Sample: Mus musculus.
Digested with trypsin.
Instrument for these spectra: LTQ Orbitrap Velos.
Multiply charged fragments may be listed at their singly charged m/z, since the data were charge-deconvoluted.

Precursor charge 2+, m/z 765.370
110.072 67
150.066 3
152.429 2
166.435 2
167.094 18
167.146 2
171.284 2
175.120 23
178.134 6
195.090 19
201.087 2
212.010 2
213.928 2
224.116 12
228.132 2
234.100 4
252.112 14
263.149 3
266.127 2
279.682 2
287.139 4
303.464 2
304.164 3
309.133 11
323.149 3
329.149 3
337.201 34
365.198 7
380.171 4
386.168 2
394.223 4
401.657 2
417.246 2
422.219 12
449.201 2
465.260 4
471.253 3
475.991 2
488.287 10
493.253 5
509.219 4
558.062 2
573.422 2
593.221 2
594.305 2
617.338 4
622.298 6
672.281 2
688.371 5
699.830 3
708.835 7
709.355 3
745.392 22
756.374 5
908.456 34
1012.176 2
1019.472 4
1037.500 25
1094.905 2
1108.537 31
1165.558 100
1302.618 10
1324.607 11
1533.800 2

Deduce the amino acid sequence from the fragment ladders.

The precursor has m/z 765.370 and charge 2+, which gives a neutral mass of 1528.725 Da.

y series from the C-terminal end, starting value H2O + H+ (19.018):
y1 175.120: +156.102 = R
y2 304.164: +129.044 = E
y3 417.246: +113.082 = L/I
y4 488.287: +71.041 = A
y5 617.338: +129.051 = E
y6 688.371: +71.033 = A
y7 745.392: +57.021 = G
y8 908.456: +163.064 = Y
y9 1037.500: +129.044 = E
y10 1108.537: +71.037 = A
y11 1165.558: +57.021 = G
y12 1302.618: +137.060 = H
Final y -> MH+: 227.11 = a gap consistent with L/I + N, or Q + V

b series, reading in from the N-terminus, initial value a proton (1.007):
b? 365.198: +364.191 = an unread stretch
b? 422.219: +57.021 = G
b? 493.253: +71.034 = A
b? 622.298: +129.045 = E

So far the sequence reads (227.11 Da)HGAEYGAEALER, with masses in place of the unread parts. Leu and Ile weigh the same, so both are written L.

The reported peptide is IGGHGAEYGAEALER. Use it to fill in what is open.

IGG accounts for the 227.11 gap (calc. 227.127).
Total: 1528.727 Da calculated, 1528.725 Da from the precursor.

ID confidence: 0.99
Peak identities:
imm. H: 110.07
int GH-CO: 167.09
y1: 175.12
int GH: 195.09
int AE: 201.09
int GGH: 252.11
int HGA: 266.13
y2-NH3: 287.14
y2: 304.16
int GGHG: 309.13
int GHGA: 323.15
int GAEA: 329.15
a4: 337.20
b4: 365.20
a5: 394.22
y3: 417.25
b5: 422.22
a6: 465.26
y4: 488.29
b6: 493.25
a7: 594.31
y5: 617.34
b7: 622.30
y6: 688.37
y14-H2O^2: 699.83
y14^2: 708.84
y7: 745.39
precursor-H2O^2: 756.37
y8: 908.46
y9: 1037.50
y10: 1108.54
y11: 1165.56
y12: 1302.62